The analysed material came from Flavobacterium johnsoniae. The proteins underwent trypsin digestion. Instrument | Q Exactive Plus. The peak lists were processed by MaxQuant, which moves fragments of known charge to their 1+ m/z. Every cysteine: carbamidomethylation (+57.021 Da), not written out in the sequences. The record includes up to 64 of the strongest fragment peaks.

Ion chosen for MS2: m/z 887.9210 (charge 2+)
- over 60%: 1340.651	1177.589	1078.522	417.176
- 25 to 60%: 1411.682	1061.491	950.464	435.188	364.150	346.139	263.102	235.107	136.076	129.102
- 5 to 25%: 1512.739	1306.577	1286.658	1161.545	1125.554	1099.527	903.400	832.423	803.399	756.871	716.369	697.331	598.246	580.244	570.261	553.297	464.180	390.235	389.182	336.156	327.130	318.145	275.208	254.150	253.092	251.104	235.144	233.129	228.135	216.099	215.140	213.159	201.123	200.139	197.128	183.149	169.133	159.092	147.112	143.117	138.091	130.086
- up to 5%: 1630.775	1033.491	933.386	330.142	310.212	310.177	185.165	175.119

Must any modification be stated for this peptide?
No, there is none to report.

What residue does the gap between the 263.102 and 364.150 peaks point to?
The spacing of 101.048 matches threonine (T), whose residue mass is 101.048.

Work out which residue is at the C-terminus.
It is lysine (K).

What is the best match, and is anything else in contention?
* DFTAYVQFSYYDKK (prob. 99%)

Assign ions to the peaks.
  147.11 y1
  275.21 y2
  390.24 y3
  553.30 y4
  803.40 y6
  950.46 y7
  1078.52 y8
  1177.59 y9
  1340.65 y10
  1411.68 y11
  1512.74 y12
  756.87 y12++
  263.10 b2
  364.15 b3
  435.19 b4
  598.25 b5
  129.10 y1-H2O
  130.09 y1-NH3
  1061.49 y8-NH3
  346.14 b3-H2O
  417.18 b4-H2O
  580.24 b5-H2O
  235.11 a2
  336.16 a3
  200.14 int VQ-CO
  228.14 int VQ
  251.10 int SY
  136.08 imm. Y